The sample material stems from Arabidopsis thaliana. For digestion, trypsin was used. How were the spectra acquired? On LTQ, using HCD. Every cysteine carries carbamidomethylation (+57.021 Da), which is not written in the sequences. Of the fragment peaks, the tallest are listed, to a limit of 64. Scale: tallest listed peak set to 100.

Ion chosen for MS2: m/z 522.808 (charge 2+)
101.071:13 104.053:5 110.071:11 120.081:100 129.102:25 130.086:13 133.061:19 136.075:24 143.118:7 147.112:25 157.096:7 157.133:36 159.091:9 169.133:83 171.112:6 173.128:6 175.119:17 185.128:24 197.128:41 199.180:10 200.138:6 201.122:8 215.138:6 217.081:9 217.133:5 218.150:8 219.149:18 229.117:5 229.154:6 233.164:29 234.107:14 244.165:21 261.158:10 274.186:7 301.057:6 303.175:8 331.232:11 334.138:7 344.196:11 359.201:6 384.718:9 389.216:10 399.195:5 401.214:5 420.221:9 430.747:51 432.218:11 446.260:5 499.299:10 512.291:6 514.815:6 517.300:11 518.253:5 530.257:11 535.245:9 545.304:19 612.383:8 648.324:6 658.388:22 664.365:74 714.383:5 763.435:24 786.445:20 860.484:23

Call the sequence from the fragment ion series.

Precursor m/z 522.808 at 2+ works out to 1043.601 Da neutral mass.

Start at 19.018 (water plus a proton) and follow the y series from the C-terminus:
y1 147.112: +128.094 = K
y2 218.150: +71.038 = A
y3 331.232: +113.082 = L/I
y4 446.260: +115.028 = D
y5 517.300: +71.040 = A
y6 664.365: +147.065 = F
y7 763.435: +99.070 = V
y8 860.484: +97.049 = P
Last y -> MH+ (whole peptide): 184.12 = perhaps A + L/I (order unknown)

b ladder from the N-terminus, baseline proton = 1.007:
b2 185.128: +184.121 = perhaps A + L/I (order unknown)
b? 714.383: +529.255 = a gap, left open
Interval from the last b ion to the full peptide (MH+ less H2O): 312.22 = a mass that would fit R + R

Putting the steps together: [184.121 Da]PVFADLAK. This is not a full sequence. Read L as L or I.

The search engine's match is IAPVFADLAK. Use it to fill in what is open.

IA weighs 184.121, for the gap of 184.121.
The whole peptide comes to 1043.602 Da, against 1043.601 measured.

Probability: 0.99
Ion assignments: 120.08 is Imm-F, 129.10 is y1-H2O, 130.09 is y1-NH3, 147.11 is y1, 157.13 is a2, 185.13 is b2, 200.14 is y2-H2O, 201.12 is y2-NH3, 218.15 is y2, 331.23 is y3, 334.14 is int FAD, 344.20 is int PVF, 430.75 is y8(2+), 446.26 is y4, 517.30 is y5, 530.26 is int PVFAD, 664.37 is y6, 714.38 is b7, 763.44 is y7, 860.48 is y8